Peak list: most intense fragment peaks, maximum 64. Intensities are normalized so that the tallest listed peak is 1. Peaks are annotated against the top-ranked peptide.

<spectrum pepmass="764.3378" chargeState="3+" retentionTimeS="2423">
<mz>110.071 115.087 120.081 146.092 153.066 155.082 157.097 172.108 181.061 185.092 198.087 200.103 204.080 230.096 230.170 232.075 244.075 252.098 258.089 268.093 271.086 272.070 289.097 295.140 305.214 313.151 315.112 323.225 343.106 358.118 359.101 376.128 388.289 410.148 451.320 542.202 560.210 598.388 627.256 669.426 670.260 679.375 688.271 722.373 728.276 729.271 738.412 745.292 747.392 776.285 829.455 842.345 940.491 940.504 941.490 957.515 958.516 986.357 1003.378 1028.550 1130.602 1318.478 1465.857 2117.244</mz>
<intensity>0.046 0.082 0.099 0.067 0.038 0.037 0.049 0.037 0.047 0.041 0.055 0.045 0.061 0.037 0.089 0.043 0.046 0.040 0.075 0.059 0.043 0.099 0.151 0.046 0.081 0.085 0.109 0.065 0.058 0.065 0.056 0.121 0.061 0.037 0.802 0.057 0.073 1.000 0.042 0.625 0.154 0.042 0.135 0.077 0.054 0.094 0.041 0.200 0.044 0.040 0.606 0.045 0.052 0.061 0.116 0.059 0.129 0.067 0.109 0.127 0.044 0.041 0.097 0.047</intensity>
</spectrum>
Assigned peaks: 451.320 is y1+; 598.388 is y2+; 669.426 is y3+; 829.455 is y4+; 957.515 is y5+; 1028.550 is y6+; 289.097 is b2+; 376.128 is b3+; 560.210 is b5+; 688.271 is b6+; 745.292 is b7+; 842.345 is b8+; 940.491 is y5-NH3+; 271.086 is b2-H2O+; 272.070 is b2-NH3+; 358.118 is b3-H2O+; 359.101 is b3-NH3+; 542.202 is b5-H2O+; 670.260 is b6-H2O+; 155.082 is internal-GP; 157.097 is internal-SP-CO; 172.108 is internal-AQ-CO; 185.092 is internal-SP; 200.103 is internal-AQ; 204.080 is internal-C[Carbamidomethyl]A-CO; 230.096 is internal-PC[Carbamidomethyl]-CO; 232.075 is internal-C[Carbamidomethyl]A; 258.089 is internal-PC[Carbamidomethyl]; 295.140 is internal-PSQ-H2O; 313.151 is internal-PSQ; 315.112 is internal-GPC[Carbamidomethyl]; 627.256 is internal-PSQGPC[Carbamidomethyl]; 120.081 is immonium F; 305.214 is intact tag
Top hit: QC[Carbamidomethyl]SPSQGPC[Carbamidomethyl]C[Carbamidomethyl]TAQC[Carbamidomethyl]AFK[TMTpro]
Match confidence: 0.99
Close rivals: -
PTMs: carbamidomethylation on C2, carbamidomethylation on C9, carbamidomethylation on C10, carbamidomethylation on C14 and a TMTpro tag on K17 | Elemental formula: C86[13C]7H148N26[15N]2O31S4 | Precursor error: -0.3 ppm | Explained intensity: 74% | From protein: Disintegrin and metalloproteinase domain-containing protein 10 (Adam10, Q10743) | Protein's organism: Rattus norvegicus | Precursor neutral mass: 2289.992 Da | Order not fixed by the main ion series: Q1-C2, P4-S5, C9-T11

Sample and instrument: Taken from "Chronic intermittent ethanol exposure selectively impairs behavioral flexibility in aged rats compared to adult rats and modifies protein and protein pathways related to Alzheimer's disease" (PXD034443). Source species: Rattus norvegicus. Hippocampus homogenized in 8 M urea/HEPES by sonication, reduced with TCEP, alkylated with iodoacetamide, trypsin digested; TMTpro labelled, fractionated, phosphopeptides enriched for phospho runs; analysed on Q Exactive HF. Sample conditions: material: hippocampus; time: young adult (8 weeks old at start); tmt mix: ethanol gavage and water gavage rats; fraction: 18. Proteolysis: trypsin. Instrument | Q Exactive HF.